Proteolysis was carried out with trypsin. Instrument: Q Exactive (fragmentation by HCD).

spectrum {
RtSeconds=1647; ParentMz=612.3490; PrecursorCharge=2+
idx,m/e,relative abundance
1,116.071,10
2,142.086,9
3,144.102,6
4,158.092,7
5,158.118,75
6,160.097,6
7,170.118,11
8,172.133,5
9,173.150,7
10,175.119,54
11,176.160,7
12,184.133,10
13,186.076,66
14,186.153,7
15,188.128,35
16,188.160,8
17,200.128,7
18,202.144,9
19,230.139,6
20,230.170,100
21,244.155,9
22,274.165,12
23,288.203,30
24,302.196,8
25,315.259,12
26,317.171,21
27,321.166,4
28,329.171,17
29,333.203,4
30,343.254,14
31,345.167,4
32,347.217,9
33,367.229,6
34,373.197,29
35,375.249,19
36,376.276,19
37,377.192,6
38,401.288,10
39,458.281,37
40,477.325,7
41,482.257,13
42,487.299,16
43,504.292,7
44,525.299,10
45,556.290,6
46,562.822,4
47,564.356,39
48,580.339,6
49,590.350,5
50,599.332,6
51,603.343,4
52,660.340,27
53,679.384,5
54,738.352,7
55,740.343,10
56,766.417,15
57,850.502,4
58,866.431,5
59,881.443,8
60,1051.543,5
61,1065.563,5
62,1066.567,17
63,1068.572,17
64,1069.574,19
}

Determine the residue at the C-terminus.
K (lysine).

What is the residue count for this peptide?
7 residues.

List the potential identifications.
[+229.1629]-LDSN[+0.9840]STK[+229.1629]
Estimated confidence: 0.99
Runners-up: n/a

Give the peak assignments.
230.170 (tag ion) | 564.356 (y3) | 458.281 (b2) | 660.340 (b4) | 376.276 (y1) | 766.417 (y5) | 343.254 (b1) | 315.259 (a1) | 881.443 (y6) | 477.325 (y2) | 679.384 (y4) | 603.343 (p-H2O^2+)

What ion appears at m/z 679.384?
You are looking at y4 at m/z 679.384, which corresponds to the last 4 residues (NSTK), charge 1+.

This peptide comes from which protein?
Cardiomyopathy-associated protein 5 (Cmya5, Q70KF4), residues 1534 to 1540.

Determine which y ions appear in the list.
y1, y2, y3, y4, y5 and y6.

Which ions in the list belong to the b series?
b1, b2 and b4.